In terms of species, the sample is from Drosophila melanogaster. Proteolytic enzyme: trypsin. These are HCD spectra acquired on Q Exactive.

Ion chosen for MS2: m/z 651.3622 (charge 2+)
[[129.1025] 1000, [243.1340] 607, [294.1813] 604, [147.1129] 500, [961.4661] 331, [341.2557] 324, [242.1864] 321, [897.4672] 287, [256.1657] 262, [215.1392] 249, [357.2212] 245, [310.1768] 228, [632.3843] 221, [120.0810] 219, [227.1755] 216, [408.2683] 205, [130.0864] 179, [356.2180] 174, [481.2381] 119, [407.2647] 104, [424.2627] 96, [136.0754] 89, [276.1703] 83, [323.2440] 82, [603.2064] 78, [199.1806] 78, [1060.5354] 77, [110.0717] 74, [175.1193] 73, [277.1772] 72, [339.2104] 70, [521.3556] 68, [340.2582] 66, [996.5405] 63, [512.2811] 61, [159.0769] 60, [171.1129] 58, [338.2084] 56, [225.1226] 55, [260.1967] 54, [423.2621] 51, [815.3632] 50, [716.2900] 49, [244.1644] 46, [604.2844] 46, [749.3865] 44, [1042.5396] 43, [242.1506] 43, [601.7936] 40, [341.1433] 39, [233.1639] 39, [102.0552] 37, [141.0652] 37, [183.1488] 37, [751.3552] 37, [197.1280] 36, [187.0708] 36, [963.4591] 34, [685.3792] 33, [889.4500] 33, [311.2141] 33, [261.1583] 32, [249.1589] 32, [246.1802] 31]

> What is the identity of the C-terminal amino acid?
Lysine, K.

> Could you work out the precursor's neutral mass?
1300.710 Da, obtained as 2 × (m/z − 1.00728).

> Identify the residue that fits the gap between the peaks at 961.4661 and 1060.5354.
With a residue mass of 99.0684, valine (V) matches the gap of 99.0693.

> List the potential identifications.
LKVPDQM(ox)DIVK
Chance of being right: 99%

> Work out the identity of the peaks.
129.1025,y1-H2O
130.0864,y1-NH3
147.1129,y1
242.1864,b2
246.1802,y2
323.2440,b3-H2O
341.1433,internal-PDQ
341.2557,b3
481.2381,y8^2
603.2064,internal-PDQM(ox)D
716.2900,internal-PDQM(ox)DI
749.3865,y6
897.4672,y8-CH4SO
961.4661,y8
996.5405,y9-CH4SO
1060.5354,y9

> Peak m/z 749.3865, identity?
m/z: 749.3865 | Ion: y6 | Description: the last 6 residues (QMDIVK), charge 1+